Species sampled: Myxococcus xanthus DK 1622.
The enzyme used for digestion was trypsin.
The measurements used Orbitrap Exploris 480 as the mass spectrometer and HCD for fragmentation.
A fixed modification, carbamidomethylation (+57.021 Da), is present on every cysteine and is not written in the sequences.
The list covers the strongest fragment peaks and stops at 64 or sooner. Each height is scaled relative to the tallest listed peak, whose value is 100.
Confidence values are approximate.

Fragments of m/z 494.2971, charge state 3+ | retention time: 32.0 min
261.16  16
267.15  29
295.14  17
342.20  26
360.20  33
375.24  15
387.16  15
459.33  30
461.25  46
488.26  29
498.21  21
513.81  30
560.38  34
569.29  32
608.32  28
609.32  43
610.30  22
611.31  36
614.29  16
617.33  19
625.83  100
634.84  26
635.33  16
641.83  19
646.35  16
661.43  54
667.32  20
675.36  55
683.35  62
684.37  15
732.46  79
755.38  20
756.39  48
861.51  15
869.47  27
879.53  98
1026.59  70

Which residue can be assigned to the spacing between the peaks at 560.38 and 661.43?
The match is threonine (T): gap 101.05, residue mass 101.05.

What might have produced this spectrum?
1. LVEIFFATTALKK: 0.99

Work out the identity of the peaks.
| m/z | ion |
|---|---|
| 342.20 | b3 |
| 459.33 | y4 |
| 513.81 | y9(2+) |
| 560.38 | y5 |
| 661.43 | y6 |
| 732.46 | y7 |
| 861.51 | y8-18 |
| 879.53 | y8 |
| 1026.59 | y9 |

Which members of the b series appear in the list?
b3.

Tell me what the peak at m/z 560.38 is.
Peak m/z 560.38 -> y5: the last 5 residues (TALKK), charge 1+.

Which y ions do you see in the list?
y4, y5, y6, y7, y8 and y9.